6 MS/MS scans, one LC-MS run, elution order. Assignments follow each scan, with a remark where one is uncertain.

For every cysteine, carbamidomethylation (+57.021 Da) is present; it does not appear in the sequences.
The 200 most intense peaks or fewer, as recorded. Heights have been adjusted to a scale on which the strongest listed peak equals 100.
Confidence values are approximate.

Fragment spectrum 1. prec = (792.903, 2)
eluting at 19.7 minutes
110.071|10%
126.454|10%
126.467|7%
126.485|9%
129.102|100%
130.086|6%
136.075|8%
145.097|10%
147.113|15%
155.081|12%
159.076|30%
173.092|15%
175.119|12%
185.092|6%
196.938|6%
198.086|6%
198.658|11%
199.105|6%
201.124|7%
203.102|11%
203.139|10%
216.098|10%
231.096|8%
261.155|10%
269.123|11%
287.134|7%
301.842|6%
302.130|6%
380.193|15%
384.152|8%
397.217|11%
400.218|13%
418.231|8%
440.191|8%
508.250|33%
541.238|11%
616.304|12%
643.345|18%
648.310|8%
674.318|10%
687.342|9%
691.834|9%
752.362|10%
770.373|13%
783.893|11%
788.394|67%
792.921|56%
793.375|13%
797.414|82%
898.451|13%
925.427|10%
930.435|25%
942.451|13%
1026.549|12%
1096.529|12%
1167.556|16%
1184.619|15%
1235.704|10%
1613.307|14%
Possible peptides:
#1 ATGGNGTKTPGPGAQSAL 99%
Cleavages seen: 11 of 17 | Neutral mass: 1583.791 Da
Fragment annotation:
m/z 203.139: y2
m/z 418.231: y4
m/z 643.345: y7
m/z 797.414: y9
m/z 898.451: y10
m/z 1026.549: y11
m/z 1184.619: y13
m/z 173.092: b2
m/z 287.134: b4
m/z 687.342: b8
m/z 788.394: b9
m/z 942.451: b11
m/z 1096.529: b13
m/z 1167.556: b14
m/z 648.310: b15++
m/z 691.834: b16++
m/z 400.218: y4-H2O
m/z 155.081: b2-H2O
m/z 269.123: b4-H2O
m/z 384.152: b5-NH3
m/z 440.191: b6-H2O
m/z 541.238: b7-H2O
m/z 770.373: b9-H2O
m/z 925.427: b11-NH3
m/z 145.097: a2
m/z 783.893: prec-H2O++
m/z 159.076: int. TG
m/z 198.086: int. QS-H2O
m/z 199.105: int. TP
m/z 216.098: int. QS
m/z 380.193: int. PGPGA
m/z 508.250: int. PGPGAQ

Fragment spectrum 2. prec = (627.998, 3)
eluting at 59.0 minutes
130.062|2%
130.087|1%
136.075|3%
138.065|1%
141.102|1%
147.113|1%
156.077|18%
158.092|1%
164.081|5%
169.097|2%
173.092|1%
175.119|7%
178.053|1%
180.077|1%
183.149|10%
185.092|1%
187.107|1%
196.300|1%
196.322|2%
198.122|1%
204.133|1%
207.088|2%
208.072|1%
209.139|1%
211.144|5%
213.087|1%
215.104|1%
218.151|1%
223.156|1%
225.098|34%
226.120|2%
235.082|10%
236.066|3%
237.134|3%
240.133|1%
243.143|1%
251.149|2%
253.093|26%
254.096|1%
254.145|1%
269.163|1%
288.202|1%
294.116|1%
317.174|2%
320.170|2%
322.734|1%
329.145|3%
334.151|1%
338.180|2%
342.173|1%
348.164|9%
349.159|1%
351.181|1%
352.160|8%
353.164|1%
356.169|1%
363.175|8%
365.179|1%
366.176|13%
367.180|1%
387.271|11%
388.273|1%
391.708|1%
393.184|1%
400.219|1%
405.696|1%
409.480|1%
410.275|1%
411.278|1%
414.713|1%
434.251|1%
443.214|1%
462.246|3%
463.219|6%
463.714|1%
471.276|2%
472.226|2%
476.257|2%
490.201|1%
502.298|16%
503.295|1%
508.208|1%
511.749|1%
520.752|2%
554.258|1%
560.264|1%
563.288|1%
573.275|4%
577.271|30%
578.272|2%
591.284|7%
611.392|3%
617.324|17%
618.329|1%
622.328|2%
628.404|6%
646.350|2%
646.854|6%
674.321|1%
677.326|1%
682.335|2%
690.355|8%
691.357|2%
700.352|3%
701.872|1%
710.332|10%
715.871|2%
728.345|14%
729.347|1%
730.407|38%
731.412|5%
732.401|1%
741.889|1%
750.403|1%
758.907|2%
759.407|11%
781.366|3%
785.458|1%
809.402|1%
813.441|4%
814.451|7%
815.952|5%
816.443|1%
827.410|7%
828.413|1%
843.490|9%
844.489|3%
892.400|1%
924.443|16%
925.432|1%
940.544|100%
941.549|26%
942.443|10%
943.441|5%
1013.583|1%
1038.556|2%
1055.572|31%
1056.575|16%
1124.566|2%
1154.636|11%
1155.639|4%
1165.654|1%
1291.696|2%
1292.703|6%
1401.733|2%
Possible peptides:
#1 N(deam)HLPQHVDPIIDDVIR 99%
Cleavages seen: 13 of 15 | Neutral mass: 1880.972 Da
Fragment annotation:
m/z 175.119: y1
m/z 288.202: y2
m/z 387.271: y3
m/z 502.298: y4
m/z 617.324: y5
m/z 730.407: y6
m/z 843.490: y7
m/z 940.544: y8
m/z 1055.572: y9
m/z 1154.636: y10
m/z 1291.696: y11
m/z 646.350: y11++
m/z 758.907: y13++
m/z 253.093: b2
m/z 366.176: b3
m/z 591.284: b5
m/z 728.345: b6
m/z 827.410: b7
m/z 942.443: b8
m/z 158.092: y1-NH3
m/z 1401.733: y12-H2O
m/z 701.872: y12-NH3++
m/z 235.082: b2-H2O
m/z 236.066: b2-NH3
m/z 348.164: b3-H2O
m/z 573.275: b5-H2O
m/z 710.332: b6-H2O
m/z 809.402: b7-H2O
m/z 405.696: b7-NH3++
m/z 682.335: b12-NH3++
m/z 225.098: a2
m/z 338.180: a3
m/z 563.288: a5
m/z 700.352: a6
m/z 622.328: prec-NH3+++
m/z 183.149: int. LP-CO
m/z 185.092: int. DP-CO
m/z 187.107: int. VD-CO
m/z 198.122: int. PQ-CO
m/z 209.139: int. HV-CO
m/z 211.144: int. LP
m/z 213.087: int. DP
m/z 215.104: int. VD
m/z 223.156: int. HL-CO
m/z 226.120: int. PQ
m/z 237.134: int. HV
m/z 251.149: int. HL
m/z 352.160: int. HVD
m/z 363.175: int. PQH
m/z 443.214: int. IDDV
m/z 462.246: int. PQHV
m/z 476.257: int. HLPQ
m/z 577.271: int. PQHVD
m/z 674.321: int. PQHVDP
m/z 254.096: b2 isotope
m/z 353.164: int. HVD isotope
m/z 367.180: b3 isotope
m/z 388.273: y3 isotope
m/z 578.272: int. PQHVD isotope
m/z 618.329: y5 isotope
m/z 729.347: b6 isotope
m/z 731.412: y6 isotope
m/z 828.413: b7 isotope
m/z 844.489: y7 isotope
m/z 941.549: y8 isotope
m/z 943.441: b8 isotope
m/z 1056.575: y9 isotope
m/z 1155.639: y10 isotope

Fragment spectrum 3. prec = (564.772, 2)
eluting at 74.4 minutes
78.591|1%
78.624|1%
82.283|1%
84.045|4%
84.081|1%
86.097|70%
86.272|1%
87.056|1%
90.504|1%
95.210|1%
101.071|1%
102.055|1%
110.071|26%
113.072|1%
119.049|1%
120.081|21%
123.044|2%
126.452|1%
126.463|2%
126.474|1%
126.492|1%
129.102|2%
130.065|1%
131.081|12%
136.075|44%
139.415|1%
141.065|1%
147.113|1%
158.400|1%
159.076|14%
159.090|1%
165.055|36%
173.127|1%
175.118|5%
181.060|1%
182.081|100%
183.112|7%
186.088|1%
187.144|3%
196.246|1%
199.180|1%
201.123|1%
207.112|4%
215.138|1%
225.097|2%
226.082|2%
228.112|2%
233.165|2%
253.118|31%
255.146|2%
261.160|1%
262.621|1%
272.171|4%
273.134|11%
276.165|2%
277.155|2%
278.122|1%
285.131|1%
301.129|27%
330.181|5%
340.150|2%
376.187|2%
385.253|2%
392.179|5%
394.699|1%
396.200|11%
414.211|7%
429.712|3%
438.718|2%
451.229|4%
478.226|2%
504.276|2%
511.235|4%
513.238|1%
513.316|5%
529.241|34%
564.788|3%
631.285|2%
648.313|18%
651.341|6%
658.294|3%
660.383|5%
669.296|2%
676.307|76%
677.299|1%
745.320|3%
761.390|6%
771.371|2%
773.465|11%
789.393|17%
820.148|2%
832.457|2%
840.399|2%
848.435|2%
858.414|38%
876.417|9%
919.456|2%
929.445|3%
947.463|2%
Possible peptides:
#1 HYLDFLSAY 99%
Cleavages seen: 7 of 8 | Neutral mass: 1127.529 Da
Fragment annotation:
m/z 182.081: y1
m/z 253.118: y2
m/z 340.150: y3
m/z 301.129: b2
m/z 414.211: b3
m/z 529.241: b4
m/z 676.307: b5
m/z 789.393: b6
m/z 876.417: b7
m/z 438.718: b7++
m/z 947.463: b8
m/z 396.200: b3-H2O
m/z 511.235: b4-H2O
m/z 658.294: b5-H2O
m/z 858.414: b7-H2O
m/z 429.712: b7-H2O++
m/z 929.445: b8-H2O
m/z 273.134: a2
m/z 648.313: a5
m/z 848.435: a7
m/z 131.081: int. SA-CO
m/z 141.065: int. SA-H2O
m/z 159.076: int. SA
m/z 173.127: int. LS-CO
m/z 183.112: int. LS-H2O
m/z 201.123: int. LS
m/z 233.165: int. FL-CO
m/z 261.160: int. FL
m/z 277.155: int. YL
m/z 376.187: int. LDF
m/z 392.179: int. YLD
m/z 86.097: Imm-L/I
m/z 110.071: Imm-H
m/z 120.081: Imm-F
m/z 136.075: Imm-Y

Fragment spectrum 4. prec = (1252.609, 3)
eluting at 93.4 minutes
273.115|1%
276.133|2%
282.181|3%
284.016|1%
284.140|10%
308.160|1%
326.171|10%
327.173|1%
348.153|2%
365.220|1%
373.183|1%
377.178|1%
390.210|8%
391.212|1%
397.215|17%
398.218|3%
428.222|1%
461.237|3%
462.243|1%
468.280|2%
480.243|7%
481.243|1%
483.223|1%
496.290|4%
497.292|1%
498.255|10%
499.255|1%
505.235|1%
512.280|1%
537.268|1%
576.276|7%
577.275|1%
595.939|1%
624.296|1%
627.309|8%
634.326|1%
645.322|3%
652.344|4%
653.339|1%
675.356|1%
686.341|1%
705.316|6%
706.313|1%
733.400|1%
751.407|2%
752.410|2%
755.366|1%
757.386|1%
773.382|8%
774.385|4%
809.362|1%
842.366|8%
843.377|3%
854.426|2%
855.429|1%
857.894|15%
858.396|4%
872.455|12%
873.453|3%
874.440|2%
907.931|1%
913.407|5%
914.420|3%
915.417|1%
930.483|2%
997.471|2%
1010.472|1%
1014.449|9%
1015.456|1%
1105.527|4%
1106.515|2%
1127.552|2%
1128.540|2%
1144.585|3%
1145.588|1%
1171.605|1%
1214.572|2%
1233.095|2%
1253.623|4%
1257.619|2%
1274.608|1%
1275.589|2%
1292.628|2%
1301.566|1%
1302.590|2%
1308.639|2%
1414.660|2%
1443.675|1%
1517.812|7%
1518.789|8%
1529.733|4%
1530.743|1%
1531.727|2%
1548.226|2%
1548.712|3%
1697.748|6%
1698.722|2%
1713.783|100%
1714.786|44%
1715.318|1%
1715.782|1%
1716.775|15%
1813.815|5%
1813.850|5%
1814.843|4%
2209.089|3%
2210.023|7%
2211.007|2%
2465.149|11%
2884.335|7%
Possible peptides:
#1 DPLATFQVGNTFPSAPWLVPSN(deam)NSSLTAHEADNTR 40%
#2 DPLATFQVGNTFPSAPWLVPSNN(deam)SSLTAHEADNTR 35%
Neutral mass: 3754.805 Da
Fragment annotation (best match):
m/z 390.210: y3
m/z 505.235: y4
m/z 576.276: y5
m/z 705.316: y6
m/z 842.366: y7
m/z 913.407: y8
m/z 1014.449: y9
m/z 1127.552: y10
m/z 1214.572: y11
m/z 809.362: y15++
m/z 857.894: y16++
m/z 1813.815: y17
m/z 2210.023: y20
m/z 1105.527: y20++
m/z 2465.149: y23
m/z 1233.095: y23++
m/z 2884.335: y27
m/z 326.171: b3
m/z 397.215: b4
m/z 498.255: b5
m/z 645.322: b6
m/z 773.382: b7
m/z 872.455: b8
m/z 1144.585: b11
m/z 373.183: y3-NH3
m/z 1697.748: y16-NH3
m/z 308.160: b3-H2O
m/z 480.243: b5-H2O
m/z 627.309: b6-H2O
m/z 755.366: b7-H2O
m/z 854.426: b8-H2O
m/z 1274.608: b12-NH3
m/z 1529.733: b15-NH3
m/z 2209.089: b21-NH3
m/z 276.133: int. FQ
m/z 282.181: int. PLA
m/z 284.140: int. PW
m/z 377.178: int. TFQ
m/z 496.290: int. PWLV
m/z 652.344: int. PSAPWL
m/z 327.173: b3 isotope
m/z 391.212: y3 isotope
m/z 398.218: b4 isotope
m/z 481.243: b5-H2O isotope
m/z 497.292: int. PWLV isotope
m/z 499.255: b5 isotope
m/z 577.275: y5 isotope
m/z 706.313: y6 isotope
m/z 774.385: b7 isotope
m/z 843.377: y7 isotope
m/z 855.429: b8-H2O isotope
m/z 858.396: y16++ isotope
m/z 873.453: b8 isotope
m/z 1015.456: y9 isotope
m/z 1145.588: b11 isotope
m/z 1530.743: b15-NH3 isotope

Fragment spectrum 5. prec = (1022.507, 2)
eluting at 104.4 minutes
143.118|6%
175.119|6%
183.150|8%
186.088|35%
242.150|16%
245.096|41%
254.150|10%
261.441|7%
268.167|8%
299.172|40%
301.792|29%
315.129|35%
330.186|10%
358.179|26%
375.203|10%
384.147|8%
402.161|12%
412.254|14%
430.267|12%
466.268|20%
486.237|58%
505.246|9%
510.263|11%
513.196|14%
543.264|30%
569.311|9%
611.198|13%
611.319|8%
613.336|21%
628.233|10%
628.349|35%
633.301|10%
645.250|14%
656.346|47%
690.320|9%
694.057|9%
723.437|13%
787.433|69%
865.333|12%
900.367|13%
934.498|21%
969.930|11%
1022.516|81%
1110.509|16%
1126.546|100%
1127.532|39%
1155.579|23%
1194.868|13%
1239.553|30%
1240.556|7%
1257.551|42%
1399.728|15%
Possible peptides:
#1 NAESENPTGPIFPM(ox)IQGIL 90%
Cleavages seen: 8 of 18 | Neutral mass: 2042.999 Da
Fragment annotation:
m/z 430.267: y4
m/z 787.433: y7
m/z 934.498: y8
m/z 186.088: b2
m/z 315.129: b3
m/z 402.161: b4
m/z 645.250: b6
m/z 900.367: b9
m/z 1110.509: b11
m/z 1257.551: b12
m/z 412.254: y4-H2O
m/z 723.437: y7-CH4SO
m/z 384.147: b4-H2O
m/z 513.196: b5-H2O
m/z 628.233: b6-NH3
m/z 1239.553: b12-H2O
m/z 268.167: int. GPI
m/z 299.172: int. IQG
m/z 358.179: int. PM(ox)I
m/z 466.268: int. PTGPI
m/z 486.237: int. PM(ox)IQ
m/z 505.246: int. IFPM(ox)
m/z 613.336: int. PTGPIF
m/z 656.346: int. PM(ox)IQGI
m/z 1240.556: b12-H2O isotope

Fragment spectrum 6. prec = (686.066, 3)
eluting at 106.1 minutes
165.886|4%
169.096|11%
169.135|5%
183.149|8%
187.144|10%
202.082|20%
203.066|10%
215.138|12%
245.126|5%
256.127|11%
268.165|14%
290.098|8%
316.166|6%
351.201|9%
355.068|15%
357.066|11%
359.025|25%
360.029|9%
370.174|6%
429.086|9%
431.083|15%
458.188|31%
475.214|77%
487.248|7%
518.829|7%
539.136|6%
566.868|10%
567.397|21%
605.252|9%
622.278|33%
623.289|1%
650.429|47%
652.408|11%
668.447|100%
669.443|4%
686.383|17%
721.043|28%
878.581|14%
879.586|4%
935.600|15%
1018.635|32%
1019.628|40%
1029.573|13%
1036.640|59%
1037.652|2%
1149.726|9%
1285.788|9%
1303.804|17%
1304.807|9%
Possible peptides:
#1 RILALTPLGTLATIFPASNS 90%
Cleavages seen: 8 of 19 | Neutral mass: 2055.176 Da
Fragment annotation:
m/z 475.214: y5
m/z 622.278: y6
m/z 567.397: b5
m/z 668.447: b6
m/z 878.581: b8
m/z 935.600: b9
m/z 1036.640: b10
m/z 518.829: b10++
m/z 1149.726: b11
m/z 202.082: y2-H2O
m/z 203.066: y2-NH3
m/z 290.098: y3-NH3
m/z 458.188: y5-NH3
m/z 605.252: y6-NH3
m/z 650.429: b6-H2O
m/z 1018.635: b10-H2O
m/z 1019.628: b10-NH3
m/z 566.868: b11-NH3++
m/z 1303.804: b13-H2O
m/z 652.408: b13-H2O++
m/z 169.096: int. PA
m/z 187.144: int. LT-CO
m/z 215.138: int. LT
m/z 245.126: int. FP
m/z 256.127: int. PAS
m/z 268.165: int. PLG
m/z 316.166: int. FPA
m/z 370.174: int. PASN
m/z 879.586: b8 isotope
m/z 1037.652: b10 isotope
m/z 1304.807: b13-H2O isotope

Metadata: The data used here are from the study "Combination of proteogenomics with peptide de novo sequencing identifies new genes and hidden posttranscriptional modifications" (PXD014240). Sample organism: Sordaria macrospora. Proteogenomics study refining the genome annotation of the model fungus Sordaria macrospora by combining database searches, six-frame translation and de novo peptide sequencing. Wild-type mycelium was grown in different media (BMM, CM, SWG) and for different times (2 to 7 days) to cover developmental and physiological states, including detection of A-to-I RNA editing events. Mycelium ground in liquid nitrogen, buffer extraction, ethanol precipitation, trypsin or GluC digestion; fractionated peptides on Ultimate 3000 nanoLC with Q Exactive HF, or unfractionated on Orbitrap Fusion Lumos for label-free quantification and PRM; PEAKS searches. The sample: strain: R19027 (wild type); genotype: wild type; genome: PRJNA391581; material: mycelium; time: 7 days; medium: BMM liquid medium; method: trypsin digestion, pH 8. Proteolytic enzyme: trypsin.